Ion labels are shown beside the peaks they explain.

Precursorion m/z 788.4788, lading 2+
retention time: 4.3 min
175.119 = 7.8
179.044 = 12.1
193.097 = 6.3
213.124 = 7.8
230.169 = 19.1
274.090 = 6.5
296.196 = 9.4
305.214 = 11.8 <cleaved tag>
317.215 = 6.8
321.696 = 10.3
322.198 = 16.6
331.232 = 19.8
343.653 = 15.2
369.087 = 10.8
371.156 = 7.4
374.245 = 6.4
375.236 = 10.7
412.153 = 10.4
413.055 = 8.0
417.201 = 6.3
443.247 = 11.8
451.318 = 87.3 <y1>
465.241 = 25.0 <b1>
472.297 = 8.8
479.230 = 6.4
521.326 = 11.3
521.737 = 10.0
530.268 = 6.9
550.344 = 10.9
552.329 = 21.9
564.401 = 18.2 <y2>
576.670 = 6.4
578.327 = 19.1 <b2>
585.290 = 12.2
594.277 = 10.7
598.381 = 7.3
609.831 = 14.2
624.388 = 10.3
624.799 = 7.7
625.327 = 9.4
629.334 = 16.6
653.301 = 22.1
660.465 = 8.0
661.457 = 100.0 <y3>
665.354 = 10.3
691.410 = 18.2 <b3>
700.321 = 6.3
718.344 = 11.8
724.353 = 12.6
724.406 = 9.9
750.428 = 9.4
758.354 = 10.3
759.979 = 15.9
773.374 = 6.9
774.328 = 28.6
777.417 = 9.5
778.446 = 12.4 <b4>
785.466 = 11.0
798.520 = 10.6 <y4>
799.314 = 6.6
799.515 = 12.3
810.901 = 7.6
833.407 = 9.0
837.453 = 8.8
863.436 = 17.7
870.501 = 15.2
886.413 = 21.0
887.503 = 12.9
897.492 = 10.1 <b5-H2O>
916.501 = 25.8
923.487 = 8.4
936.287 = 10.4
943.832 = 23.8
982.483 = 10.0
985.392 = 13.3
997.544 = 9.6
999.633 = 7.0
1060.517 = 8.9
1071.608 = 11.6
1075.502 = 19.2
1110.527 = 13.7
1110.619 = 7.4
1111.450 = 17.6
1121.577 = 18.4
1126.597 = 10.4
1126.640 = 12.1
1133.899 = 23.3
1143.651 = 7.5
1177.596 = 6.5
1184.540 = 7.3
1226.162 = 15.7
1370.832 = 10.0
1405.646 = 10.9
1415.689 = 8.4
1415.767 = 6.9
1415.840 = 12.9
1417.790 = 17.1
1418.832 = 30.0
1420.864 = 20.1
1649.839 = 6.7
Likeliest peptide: (tmtpro)-C(cam)ILSHPIK(tmtpro) - high
Elemental formula: C59[13C]14H124N14[15N]4O17S
Share of listed intensity explained: 23%
Termini: one end was not made by the enzyme
Order taken from the database: none

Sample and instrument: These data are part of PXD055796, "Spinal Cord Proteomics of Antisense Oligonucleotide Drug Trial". organism=Homo sapiens. Sample details: run type: fraction series; material: spinal cord tissue; extract: high-pH reversed-phase peptide fraction; fraction: 25. Digestion: trypsin. Instrument and fragmentation method: Orbitrap Astral, HCD.